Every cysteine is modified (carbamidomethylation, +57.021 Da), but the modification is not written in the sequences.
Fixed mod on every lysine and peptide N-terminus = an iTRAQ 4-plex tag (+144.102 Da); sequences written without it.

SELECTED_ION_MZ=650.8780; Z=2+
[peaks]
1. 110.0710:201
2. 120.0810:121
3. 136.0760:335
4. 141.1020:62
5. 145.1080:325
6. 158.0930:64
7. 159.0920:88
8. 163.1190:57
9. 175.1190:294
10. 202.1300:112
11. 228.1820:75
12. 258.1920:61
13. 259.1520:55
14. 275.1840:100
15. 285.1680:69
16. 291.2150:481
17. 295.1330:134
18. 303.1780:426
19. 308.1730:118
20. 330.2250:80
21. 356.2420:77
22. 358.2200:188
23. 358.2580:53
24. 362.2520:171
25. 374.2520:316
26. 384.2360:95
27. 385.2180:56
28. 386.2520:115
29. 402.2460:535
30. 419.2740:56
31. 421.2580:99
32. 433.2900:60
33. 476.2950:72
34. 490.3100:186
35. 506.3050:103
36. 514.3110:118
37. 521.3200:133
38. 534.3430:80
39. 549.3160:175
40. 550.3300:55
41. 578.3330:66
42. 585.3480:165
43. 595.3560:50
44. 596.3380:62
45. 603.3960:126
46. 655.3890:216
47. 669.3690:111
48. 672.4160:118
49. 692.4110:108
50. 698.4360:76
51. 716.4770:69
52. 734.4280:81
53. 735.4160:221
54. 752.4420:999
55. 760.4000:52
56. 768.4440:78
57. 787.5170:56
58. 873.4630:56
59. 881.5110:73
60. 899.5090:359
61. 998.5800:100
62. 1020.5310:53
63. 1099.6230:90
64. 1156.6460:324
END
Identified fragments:
120.0810  imm F
145.1080  intact tag
158.0930  y1-NH3+
175.1190  y1+
202.1300  b1+
275.1840  a2+
285.1680  b2-H2O+
303.1780  b2+
374.2520  a3+
384.2360  b3-H2O+
385.2180  y3-NH3+
402.2460  b3+
521.3200  a4+
549.3160  b4+
578.3330  int. PPGVNL
655.3890  y6+
735.4160  y7-NH3+
752.4420  y7+
899.5090  b8+
998.5800  y9+
1099.6230  y10+
Putative peptide: GTVFPPGVNLR 0.99
Modified residues: only the fixed ones; Elemental formula: C57[13C]3H97N16[15N]O15; Theoretical neutral mass: 1299.7421 Da; Matched intensity: 50%; Protein: GLIPR1-like protein 2 (Glipr1l2, Q9CQ35); Species: Mus musculus; Order taken from the database: P6-V8, N9-L10

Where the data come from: The sample is from Mus musculus. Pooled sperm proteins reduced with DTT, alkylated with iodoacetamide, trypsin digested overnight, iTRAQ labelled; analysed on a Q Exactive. Sample details: material: sperm; itraq mix: Cmtm4 knockout and wild type. Protease: trypsin. Instrument | Q Exactive.